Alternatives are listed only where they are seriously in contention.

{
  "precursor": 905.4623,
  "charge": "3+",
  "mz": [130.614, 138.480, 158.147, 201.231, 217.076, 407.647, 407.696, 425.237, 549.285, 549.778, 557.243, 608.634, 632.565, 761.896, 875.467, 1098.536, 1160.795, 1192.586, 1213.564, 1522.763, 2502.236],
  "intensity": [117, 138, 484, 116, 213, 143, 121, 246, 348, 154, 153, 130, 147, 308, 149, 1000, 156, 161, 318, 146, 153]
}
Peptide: IDSIPHLNNSTPLVDPSVYGYGVQ[Deamidated]K, probability 50%; alternatively something unlisted, probability 50%
Peak annotations:
425.237 PLVD internal
549.778 y10^2
761.896 y14^2
1098.536 y10
1192.586 b11
1213.564 y11
1522.763 y14

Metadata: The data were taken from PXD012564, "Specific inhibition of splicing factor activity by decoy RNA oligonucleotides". The sample comes from Homo sapiens. The sample: strain: HEK293; material: nuclear extract; extract: biotinylated RNA oligonucleotide pull-down. Peptides were produced with trypsin as the protease. These spectra were measured on Q Exactive. The peak lists were processed by MaxQuant, which moves fragments of known charge to their 1+ m/z.